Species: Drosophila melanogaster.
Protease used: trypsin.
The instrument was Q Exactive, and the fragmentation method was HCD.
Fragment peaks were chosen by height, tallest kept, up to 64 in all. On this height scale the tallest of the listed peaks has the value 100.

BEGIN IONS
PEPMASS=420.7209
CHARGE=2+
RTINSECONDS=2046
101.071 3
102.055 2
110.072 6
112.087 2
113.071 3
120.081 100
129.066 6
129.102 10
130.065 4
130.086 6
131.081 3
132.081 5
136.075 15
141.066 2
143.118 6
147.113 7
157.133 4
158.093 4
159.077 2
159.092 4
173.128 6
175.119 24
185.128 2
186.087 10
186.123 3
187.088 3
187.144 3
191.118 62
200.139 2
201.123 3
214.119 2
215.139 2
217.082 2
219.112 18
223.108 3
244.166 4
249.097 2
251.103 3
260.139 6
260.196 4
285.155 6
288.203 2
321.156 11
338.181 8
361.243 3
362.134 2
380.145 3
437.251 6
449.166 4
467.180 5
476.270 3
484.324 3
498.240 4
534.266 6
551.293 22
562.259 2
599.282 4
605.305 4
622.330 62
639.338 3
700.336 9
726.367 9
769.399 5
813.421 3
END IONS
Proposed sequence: AFANVYR (firm)
Mods: none | Mass error: -2.1 ppm | Matched intensity: 68% | Bond coverage: 6 of 6 | Order not shown by the fragments: none
Ions assigned:
immonium R-NH3 112.087
immonium F 120.081
immonium Y 136.075
y1-NH3 158.093
y1 175.119
internal-AN 186.087
internal-NV-CO 186.123
a2 191.118
internal-NV 214.119
b2 219.112
internal-ANV 285.155
y2-NH3 321.156
y2 338.181
y3 437.251
y4-NH3 534.266
y4 551.293
y5-NH3 605.305
y5 622.330
y6 769.399